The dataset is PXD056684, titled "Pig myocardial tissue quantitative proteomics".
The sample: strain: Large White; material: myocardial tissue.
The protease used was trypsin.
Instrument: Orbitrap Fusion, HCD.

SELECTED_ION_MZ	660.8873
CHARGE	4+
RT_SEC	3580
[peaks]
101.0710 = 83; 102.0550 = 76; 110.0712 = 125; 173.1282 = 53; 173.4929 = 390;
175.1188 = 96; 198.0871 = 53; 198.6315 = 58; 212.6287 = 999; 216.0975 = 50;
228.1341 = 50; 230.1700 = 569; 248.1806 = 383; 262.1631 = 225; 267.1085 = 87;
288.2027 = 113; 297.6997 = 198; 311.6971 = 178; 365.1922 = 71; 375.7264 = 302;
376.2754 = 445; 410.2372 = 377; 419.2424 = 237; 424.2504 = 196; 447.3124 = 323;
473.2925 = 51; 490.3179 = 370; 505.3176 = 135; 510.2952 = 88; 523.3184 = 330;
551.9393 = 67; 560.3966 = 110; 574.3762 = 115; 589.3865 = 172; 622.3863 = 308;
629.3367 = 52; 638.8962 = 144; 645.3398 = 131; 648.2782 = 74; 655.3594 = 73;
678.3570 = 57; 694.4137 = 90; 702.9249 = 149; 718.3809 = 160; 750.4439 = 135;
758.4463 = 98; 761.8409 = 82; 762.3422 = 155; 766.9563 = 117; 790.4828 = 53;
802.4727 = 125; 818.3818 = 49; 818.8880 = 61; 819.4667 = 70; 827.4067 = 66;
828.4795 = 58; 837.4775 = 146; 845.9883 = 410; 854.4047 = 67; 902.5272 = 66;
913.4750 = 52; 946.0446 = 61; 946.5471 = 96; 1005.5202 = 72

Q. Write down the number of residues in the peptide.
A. Residues: 17.

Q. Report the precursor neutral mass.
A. Subtract 1.00728 from the m/z and multiply the result by 4: 2639.520 Da.

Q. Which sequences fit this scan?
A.
1) (tmt)-H(cam)VVQSISAQQEK(tmt)ETIAK(tmt) (0.90)

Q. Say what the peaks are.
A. b1^2 (212.6287), tag ion (230.1700), y1 (376.2754), y11^2 (845.9883), b5-H2O^2 (410.2372), b2 (523.3184), y2 (447.3124), b3 (622.3863), b4^2 (375.7264), b5^2 (419.2424), b2^2 (262.1631), b1 (424.2504), b3^2 (311.6971), y8^2 (702.9249), b5 (837.4775), y7^2 (638.8962), b4 (750.4439), y10^2 (802.4727), imm. H (110.0712), y9^2 (766.9563), y6^2 (574.3762), y3 (560.3966), y9-NH3^2 (758.4463), y13^2 13C (946.5471), y8-NH3^2 (694.4137), b7-H2O^2 (510.2952), imm. Q (101.0710), imm. E (102.0550), b5-H2O (819.4667), y12^2 (902.5272), y13^2 (946.0446), internal QS-H2O (198.0871), y5 (790.4828), internal VQ (228.1341), internal QS (216.0975)

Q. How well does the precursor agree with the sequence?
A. -0.5 ppm, based on a calculated m/z of 660.8877.